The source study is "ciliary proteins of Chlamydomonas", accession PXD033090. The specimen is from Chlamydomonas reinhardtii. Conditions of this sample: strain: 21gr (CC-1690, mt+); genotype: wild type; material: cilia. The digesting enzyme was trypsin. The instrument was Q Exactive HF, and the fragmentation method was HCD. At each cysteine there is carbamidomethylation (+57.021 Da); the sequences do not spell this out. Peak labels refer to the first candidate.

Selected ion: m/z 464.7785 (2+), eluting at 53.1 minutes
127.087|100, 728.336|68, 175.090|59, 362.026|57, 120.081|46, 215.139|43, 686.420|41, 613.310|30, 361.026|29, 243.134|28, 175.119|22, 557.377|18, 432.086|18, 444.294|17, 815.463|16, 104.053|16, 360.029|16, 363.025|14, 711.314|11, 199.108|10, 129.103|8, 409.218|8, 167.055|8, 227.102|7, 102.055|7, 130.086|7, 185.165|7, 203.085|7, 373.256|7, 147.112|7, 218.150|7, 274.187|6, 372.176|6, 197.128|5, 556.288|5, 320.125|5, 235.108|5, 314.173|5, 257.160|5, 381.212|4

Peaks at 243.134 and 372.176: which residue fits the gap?
The difference is 129.042, which corresponds to glutamate (E), residue mass 129.043.

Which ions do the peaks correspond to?
y1	175.119
y2	274.187
y3	373.256
y4	444.294
y5	557.377
y6	686.420
y7	815.463
b2	243.134
b3	372.176
y2-NH3	257.160
a2	215.139
int(ELA)	314.173
imm. E	102.055

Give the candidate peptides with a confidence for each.
LEELAVVR 99%

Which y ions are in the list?
y1, y2, y3, y4, y5, y6 and y7.

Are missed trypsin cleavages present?
No.